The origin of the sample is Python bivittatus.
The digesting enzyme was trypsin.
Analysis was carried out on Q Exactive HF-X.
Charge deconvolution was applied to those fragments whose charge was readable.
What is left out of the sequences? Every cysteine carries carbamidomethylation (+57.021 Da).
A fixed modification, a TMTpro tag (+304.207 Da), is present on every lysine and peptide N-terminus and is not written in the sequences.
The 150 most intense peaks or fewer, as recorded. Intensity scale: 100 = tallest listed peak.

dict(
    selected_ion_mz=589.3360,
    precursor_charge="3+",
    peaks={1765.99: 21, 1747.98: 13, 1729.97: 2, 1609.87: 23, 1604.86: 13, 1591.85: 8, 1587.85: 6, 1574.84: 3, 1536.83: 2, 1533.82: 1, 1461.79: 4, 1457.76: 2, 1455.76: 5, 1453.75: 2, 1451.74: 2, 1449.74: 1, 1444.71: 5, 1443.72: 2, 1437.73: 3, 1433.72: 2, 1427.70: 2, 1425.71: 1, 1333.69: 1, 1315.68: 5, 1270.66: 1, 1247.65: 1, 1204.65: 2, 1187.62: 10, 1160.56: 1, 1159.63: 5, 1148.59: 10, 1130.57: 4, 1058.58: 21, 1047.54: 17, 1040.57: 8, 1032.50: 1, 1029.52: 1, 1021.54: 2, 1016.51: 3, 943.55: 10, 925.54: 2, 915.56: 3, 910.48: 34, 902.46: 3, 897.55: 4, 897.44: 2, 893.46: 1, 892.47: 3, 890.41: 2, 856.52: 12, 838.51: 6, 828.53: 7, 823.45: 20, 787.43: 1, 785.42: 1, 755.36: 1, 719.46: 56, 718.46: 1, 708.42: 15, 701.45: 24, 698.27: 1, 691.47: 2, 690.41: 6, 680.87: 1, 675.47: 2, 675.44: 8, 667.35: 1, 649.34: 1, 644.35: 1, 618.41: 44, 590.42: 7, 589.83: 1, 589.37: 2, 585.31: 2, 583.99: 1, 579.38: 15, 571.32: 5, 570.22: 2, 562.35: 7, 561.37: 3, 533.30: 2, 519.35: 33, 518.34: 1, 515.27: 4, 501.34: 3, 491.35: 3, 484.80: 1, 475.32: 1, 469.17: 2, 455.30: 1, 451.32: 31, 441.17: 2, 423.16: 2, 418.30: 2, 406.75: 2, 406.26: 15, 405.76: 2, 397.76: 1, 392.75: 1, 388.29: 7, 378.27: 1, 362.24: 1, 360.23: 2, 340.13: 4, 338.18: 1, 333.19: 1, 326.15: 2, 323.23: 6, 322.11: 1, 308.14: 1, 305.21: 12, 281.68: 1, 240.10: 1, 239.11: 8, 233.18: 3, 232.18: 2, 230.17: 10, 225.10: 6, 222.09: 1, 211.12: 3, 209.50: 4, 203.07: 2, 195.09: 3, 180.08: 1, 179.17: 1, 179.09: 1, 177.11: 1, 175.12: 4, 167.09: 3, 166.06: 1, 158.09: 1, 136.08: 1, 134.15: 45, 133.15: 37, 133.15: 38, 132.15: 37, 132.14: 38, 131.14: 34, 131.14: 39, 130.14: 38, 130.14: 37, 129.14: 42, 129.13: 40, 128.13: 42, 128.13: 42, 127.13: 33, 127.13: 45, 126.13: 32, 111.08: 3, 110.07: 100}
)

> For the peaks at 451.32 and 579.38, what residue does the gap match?
The gap equals 128.06 and corresponds to glutamine (Q), which has a residue mass of 128.06.

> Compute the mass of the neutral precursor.
Computed: 1764.986 Da. Method: (m/z − 1.00728) × 3.

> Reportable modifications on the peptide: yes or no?
None to report.

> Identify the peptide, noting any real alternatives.
TLVTHSDEQK
Confidence: 99%

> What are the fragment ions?
110.07 is immonium H, 111.08 is immonium H 13C, 126.13 is tag reporter, 127.13 is tag reporter, 127.13 is tag reporter, 128.13 is tag reporter, 128.13 is tag reporter, 129.13 is tag reporter, 129.14 is tag reporter, 130.14 is tag reporter, 130.14 is tag reporter, 131.14 is tag reporter, 131.14 is tag reporter, 132.14 is tag reporter, 132.15 is tag reporter, 133.15 is tag reporter, 133.15 is tag reporter, 134.15 is tag reporter, 203.07 is int. SD, 211.12 is int. TH-28, 225.10 is int. HS, 239.11 is int. TH, 281.68 is y2-17(2+), 305.21 is whole tag, 308.14 is int. THS-18, 322.11 is int. HSD-18, 326.15 is int. THS, 338.18 is int. VTH, 340.13 is int. HSD, 378.27 is a1, 406.26 is b1, 441.17 is int. THSD, 451.32 is y1, 469.17 is int. HSDE, 491.35 is a2, 501.34 is b2-18, 515.27 is y6-18(2+), 519.35 is b2, 561.37 is y2-18, 562.35 is y2-17, 579.38 is y2, 585.31 is b8-18(2+), 618.41 is b3, 649.34 is b9-18(2+), 680.87 is y9(2+), 690.41 is y3-18, 691.47 is a4, 701.45 is b4-18, 708.42 is y3, 719.46 is b4, 823.45 is y4, 828.53 is a5, 838.51 is b5-18, 856.52 is b5, 892.47 is y5-18, 893.46 is y5-17, 910.48 is y5, 915.56 is a6, 925.54 is b6-18, 943.55 is b6, 1029.52 is y6-18, 1040.57 is b7-18, 1047.54 is y6, 1058.58 is b7, 1130.57 is y7-18, 1148.59 is y7, 1159.63 is a8, 1187.62 is b8, 1247.65 is y8, 1315.68 is b9, 1765.99 is precursor